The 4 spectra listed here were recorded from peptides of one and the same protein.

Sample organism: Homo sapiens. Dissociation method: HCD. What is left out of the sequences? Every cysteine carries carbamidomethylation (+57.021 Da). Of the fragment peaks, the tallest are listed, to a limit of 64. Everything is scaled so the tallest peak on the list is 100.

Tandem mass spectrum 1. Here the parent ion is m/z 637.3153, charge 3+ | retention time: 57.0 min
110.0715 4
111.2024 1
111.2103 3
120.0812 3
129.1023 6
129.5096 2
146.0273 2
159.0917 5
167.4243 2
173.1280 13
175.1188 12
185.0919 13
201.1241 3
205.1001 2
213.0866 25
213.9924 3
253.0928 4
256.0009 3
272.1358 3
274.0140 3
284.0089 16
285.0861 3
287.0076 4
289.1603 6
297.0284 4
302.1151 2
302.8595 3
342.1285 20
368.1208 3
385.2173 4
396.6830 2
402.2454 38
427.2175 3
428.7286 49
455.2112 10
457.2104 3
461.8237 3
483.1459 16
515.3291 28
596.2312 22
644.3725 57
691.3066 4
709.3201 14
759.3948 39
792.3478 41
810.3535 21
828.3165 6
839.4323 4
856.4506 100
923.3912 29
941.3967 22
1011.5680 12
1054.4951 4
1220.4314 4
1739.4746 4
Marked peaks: [(110.07, "imm. H"), (175.12, "y1"), (185.09, "int(PD-CO)"), (213.09, "int(PD)"), (253.09, "int(DH)"), (272.14, "y2-NH3"), (289.16, "y2"), (342.13, "int(PDE)"), (368.12, "b3"), (385.22, "y3-NH3"), (396.68, "b7-H2O²⁺"), (402.25, "y3"), (428.73, "y7²⁺"), (455.21, "int(LPDE)"), (457.21, "int(MLPD)"), (483.15, "b4"), (515.33, "y4"), (596.23, "b5"), (644.37, "y5"), (691.31, "b6-H2O"), (709.32, "b6"), (759.39, "y6"), (792.35, "b7-H2O"), (810.35, "b7"), (839.43, "y7-NH3"), (856.45, "y7"), (923.39, "b8-H2O"), (941.40, "b8"), (1054.50, "b9")]
Proposed peptide: DDHDLLTMLPDEILNR 99%

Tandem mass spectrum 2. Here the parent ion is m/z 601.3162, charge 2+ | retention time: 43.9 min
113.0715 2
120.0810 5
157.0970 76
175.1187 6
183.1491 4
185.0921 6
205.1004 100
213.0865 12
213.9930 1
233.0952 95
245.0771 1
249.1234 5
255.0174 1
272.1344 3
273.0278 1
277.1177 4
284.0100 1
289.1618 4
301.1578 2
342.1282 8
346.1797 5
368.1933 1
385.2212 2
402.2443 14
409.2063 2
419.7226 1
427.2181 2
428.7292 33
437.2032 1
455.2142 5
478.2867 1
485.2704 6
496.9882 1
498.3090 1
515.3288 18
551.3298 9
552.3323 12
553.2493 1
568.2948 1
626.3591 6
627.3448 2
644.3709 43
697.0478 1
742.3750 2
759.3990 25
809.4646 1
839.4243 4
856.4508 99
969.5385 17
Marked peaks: [(175.12, "y1"), (185.09, "int(PD-CO)"), (205.10, "a2"), (213.09, "int(PD)"), (233.10, "b2"), (245.08, "int(DE)"), (272.13, "y2-NH3"), (289.16, "y2"), (342.13, "int(PDE)"), (346.18, "b3"), (385.22, "y3-NH3"), (402.24, "y3"), (419.72, "y7-H2O²⁺"), (428.73, "y7²⁺"), (455.21, "int(LPDE)"), (485.27, "y8²⁺"), (515.33, "y4"), (568.29, "int(PDEIL)"), (626.36, "y5-H2O"), (627.34, "y5-NH3"), (644.37, "y5"), (742.38, "y6-NH3"), (759.40, "y6"), (839.42, "y7-NH3"), (856.45, "y7"), (969.54, "y8")]
Proposed peptide: TMLPDEILNR 99%

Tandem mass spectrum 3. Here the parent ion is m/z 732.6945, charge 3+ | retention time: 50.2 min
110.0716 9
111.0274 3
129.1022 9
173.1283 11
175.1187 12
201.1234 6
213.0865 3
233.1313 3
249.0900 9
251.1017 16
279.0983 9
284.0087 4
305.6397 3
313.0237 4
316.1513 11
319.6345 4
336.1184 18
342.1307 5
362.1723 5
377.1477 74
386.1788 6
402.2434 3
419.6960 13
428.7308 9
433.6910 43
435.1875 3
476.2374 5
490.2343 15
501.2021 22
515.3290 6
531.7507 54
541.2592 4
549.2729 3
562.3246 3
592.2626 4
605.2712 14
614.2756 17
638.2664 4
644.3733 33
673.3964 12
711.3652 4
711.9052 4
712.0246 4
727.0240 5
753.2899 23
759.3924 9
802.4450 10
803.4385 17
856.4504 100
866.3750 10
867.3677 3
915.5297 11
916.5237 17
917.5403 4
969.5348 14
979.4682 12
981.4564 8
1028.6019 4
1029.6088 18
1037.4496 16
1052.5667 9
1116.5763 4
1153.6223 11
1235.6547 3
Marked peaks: [(110.07, "imm. H"), (175.12, "y1"), (213.09, "int(PD)"), (249.09, "int(TM[+15.9949])"), (251.10, "b4²⁺"), (319.63, "b5²⁺"), (342.13, "int(PDE)"), (362.17, "int(LTM[+15.9949])"), (377.15, "b6²⁺"), (386.18, "b3"), (402.24, "y3"), (428.73, "y7²⁺"), (433.69, "b7²⁺"), (490.23, "b8²⁺"), (501.20, "b4"), (515.33, "y4"), (531.75, "b9-H2O²⁺"), (605.27, "b10-H2O²⁺"), (614.28, "b10²⁺"), (638.27, "b5"), (644.37, "y5"), (711.37, "parent-CH4SO³⁺"), (727.02, "parent-NH3³⁺"), (753.29, "b6"), (759.39, "y6"), (856.45, "y7"), (866.38, "b7"), (969.53, "y8"), (979.47, "b8"), (1052.57, "y9-CH4SO"), (1116.58, "y9"), (1153.62, "y10-CH4SO")]
Proposed peptide: RNDDHDLLTM[+15.9949]LPDEILNR 99%

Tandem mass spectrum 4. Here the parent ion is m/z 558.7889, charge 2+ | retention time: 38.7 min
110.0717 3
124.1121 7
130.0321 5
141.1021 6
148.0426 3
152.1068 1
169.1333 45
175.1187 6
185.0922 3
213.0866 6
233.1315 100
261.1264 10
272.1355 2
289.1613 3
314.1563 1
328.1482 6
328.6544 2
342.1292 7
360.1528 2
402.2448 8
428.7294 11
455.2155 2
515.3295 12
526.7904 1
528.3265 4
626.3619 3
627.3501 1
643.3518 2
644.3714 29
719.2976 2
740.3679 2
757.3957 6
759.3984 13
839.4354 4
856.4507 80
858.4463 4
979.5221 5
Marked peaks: [(175.12, "y1"), (185.09, "int(PD-CO)"), (213.09, "int(PD)"), (233.13, "a2"), (261.13, "b2"), (272.14, "y2-NH3"), (289.16, "y2"), (342.13, "int(PDE)"), (402.24, "y3"), (428.73, "y7²⁺"), (455.22, "int(LPDE)"), (515.33, "y4"), (526.79, "parent-CH4SO²⁺"), (626.36, "y5-H2O"), (627.35, "y5-NH3"), (644.37, "y5"), (759.40, "y6"), (856.45, "y7")]
Proposed peptide: M[+15.9949]LPDEILNR 99%

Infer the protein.
Factor associated with metabolism and energy (CCDC198, Q9NVL8).

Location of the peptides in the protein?
RNDDHDLLTMLPDEILNR (199-216), DDHDLLTMLPDEILNR (201-216), TMLPDEILNR (207-216), MLPDEILNR (208-216).

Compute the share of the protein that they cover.
Residue count: 18 covered of 296 total (6%).